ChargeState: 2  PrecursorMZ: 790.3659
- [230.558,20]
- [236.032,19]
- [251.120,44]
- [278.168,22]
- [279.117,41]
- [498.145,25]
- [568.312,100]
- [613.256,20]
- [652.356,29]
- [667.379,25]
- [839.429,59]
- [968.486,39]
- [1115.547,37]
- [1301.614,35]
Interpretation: FMADFEGDVPGAAPR (confidence 90%)
Molecular formula: C70H102N18O22S; Calculated monoisotopic mass: 1578.7137 Da; Precursor error: +2.3 ppm; Protein: S-ribosylhomocysteine lyase (CPZ25_007310, A0A4P9C6U7); Position in protein: 108-122; Taxon: Eubacterium maltosivorans; Precursor neutral mass: 1578.717 Da; Order not shown by the fragments: F1-M2, A3-D4, G7-D8, P10-R15
Marked peaks: 568.312 is y6, 667.379 is y7, 839.429 is y9, 968.486 is y10, 1115.547 is y11, 1301.614 is y13, 279.117 is b2, 251.120 is a2

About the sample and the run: Organism of origin: Eubacterium maltosivorans. Sample conditions: material: cells; medium: basal medium with 2.5 g/L peptone and 2.5 g/L yeast extract; treatment: carnitine; dose: 20 mM; time: late exponential phase. The peptides come from proteins digested with trypsin. The spectra come from Orbitrap Exploris 480, and fragmentation was by HCD.